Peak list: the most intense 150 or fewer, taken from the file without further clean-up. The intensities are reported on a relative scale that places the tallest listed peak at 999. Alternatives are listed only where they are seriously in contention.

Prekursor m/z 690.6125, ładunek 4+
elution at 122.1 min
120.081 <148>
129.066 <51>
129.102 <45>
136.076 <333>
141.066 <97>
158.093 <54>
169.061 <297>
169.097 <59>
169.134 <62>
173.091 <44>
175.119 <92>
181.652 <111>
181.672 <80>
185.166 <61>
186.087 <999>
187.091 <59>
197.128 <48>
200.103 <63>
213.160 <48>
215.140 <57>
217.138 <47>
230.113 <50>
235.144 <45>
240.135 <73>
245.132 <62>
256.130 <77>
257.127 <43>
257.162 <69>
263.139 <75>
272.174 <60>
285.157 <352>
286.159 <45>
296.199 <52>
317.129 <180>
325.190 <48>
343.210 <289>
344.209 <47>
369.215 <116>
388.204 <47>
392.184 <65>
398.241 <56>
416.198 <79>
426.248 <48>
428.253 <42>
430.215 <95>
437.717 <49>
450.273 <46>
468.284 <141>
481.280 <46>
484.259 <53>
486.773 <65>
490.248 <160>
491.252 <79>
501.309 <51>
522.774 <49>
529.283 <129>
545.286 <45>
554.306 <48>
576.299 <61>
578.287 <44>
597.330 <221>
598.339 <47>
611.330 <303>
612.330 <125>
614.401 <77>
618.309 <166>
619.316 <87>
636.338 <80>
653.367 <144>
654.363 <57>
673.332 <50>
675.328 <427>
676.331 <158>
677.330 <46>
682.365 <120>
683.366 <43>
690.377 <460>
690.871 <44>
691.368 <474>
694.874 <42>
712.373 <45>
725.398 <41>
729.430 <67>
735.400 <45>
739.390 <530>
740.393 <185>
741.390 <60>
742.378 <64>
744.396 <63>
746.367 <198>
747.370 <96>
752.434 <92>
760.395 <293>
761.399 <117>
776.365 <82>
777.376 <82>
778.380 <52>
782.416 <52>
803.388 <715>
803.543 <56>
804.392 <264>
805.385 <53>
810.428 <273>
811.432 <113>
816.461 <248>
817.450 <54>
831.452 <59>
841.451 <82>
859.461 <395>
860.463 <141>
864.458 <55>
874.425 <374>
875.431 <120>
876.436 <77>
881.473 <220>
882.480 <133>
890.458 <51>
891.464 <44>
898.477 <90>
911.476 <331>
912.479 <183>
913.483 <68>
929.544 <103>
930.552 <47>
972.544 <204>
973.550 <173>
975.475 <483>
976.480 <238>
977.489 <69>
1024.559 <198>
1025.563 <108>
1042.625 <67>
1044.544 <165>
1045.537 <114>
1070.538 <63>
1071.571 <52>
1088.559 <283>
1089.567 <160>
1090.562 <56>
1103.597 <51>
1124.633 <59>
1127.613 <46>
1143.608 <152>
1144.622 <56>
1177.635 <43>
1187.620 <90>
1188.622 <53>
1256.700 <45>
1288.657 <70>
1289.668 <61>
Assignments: 175.119 is y1 | 343.210 is y3 | 490.248 is y4 | 618.309 is y5 | 675.328 is y6 | 746.367 is y7 | 803.388 is y8 | 874.425 is y9 | 437.717 is y9++ | 975.475 is y10 | 1088.559 is y11 | 1187.620 is y12 | 186.087 is b2 | 285.157 is b3 | 653.367 is b7 | 752.434 is b8 | 881.473 is b9 | 1044.544 is b10 | 1143.608 is b11 | 1256.700 is b12 | 426.248 is y4-CH4SO | 554.306 is y5-CH4SO | 611.330 is y6-CH4SO | 682.365 is y7-CH4SO | 739.390 is y8-CH4SO | 810.428 is y9-CH4SO | 911.476 is y10-CH4SO | 1024.559 is y11-CH4SO | 1070.538 is y11-H2O | 169.061 is b2-NH3 | 636.338 is b7-NH3 | 735.400 is b8-NH3 | 864.458 is b9-NH3 | 158.093 is a2 | 257.162 is a3 | 129.066 is internal AG | 169.097 is internal PA | 169.134 is internal VP-CO | 173.091 is internal TA | 185.166 is internal LV-CO | 197.128 is internal VP | 200.103 is internal AGA | 213.160 is internal LV | 215.140 is internal LT | 217.138 is internal IM-CO | 230.113 is internal TAG | 235.144 is internal YV-CO | 245.132 is internal IM | 256.130 is internal PAS | 257.127 is internal AGQ | 263.139 is internal YV | 317.129 is internal MGQ | 369.215 is internal PASL | 392.184 is internal VEY | 398.241 is internal GQVL | 416.198 is internal MGQV | 430.215 is internal IMGQ | 468.284 is internal PASLV | 491.252 is internal VEYV | 597.330 is internal PASLVE | 136.076 is imm(Y) | 187.091 is b2 13C | 286.159 is b3 13C | 598.339 is internal PASLVE 13C | 612.330 is y6-CH4SO 13C | 619.316 is y5 13C | 676.331 is y6 13C | 677.330 is y6 13C2 | 683.366 is y7-CH4SO 13C | 740.393 is y8-CH4SO 13C | 741.390 is y8-CH4SO 13C2 | 747.370 is y7 13C | 804.392 is y8 13C | 811.432 is y9-CH4SO 13C | 875.431 is y9 13C | 876.436 is y9 13C2 | 882.480 is b9 13C | 912.479 is y10-CH4SO 13C | 913.483 is y10-CH4SO 13C2 | 976.480 is y10 13C | 977.489 is y10 13C2 | 1025.563 is y11-CH4SO 13C | 1089.567 is y11 13C | 1090.562 is y11 13C2 | 1144.622 is b11 13C | 1188.622 is y12 13C
Suggested sequence: ANVPASLVEYVIMGQVLTAGAGQM[Oxidation]PAR - high, 99%
Modifications: oxidation on M24
Molecular formula: C120H199N33O37S2
Monoisotopic mass: 2758.4146 Da
Protein match: Probable acetyl-CoA acetyltransferase (fadA4, P9WG69)
Residues: 41-67
Organism: Mycobacterium tuberculosis
Neutral mass: 2758.421 Da
Order not fixed by the main ion series: A1-N2, P4-L7, M13-Q15, P25-A26

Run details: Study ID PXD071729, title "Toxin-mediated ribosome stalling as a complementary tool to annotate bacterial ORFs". The sample originates from Mycobacterium tuberculosis H37Rv. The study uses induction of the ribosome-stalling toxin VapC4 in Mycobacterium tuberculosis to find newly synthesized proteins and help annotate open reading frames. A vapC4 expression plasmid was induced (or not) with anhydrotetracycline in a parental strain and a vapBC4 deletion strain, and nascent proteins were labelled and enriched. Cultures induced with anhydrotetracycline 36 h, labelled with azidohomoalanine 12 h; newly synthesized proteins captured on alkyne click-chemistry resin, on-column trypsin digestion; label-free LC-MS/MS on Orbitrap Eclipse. The proteins were cleaved with trypsin. Source instrument: Orbitrap Eclipse.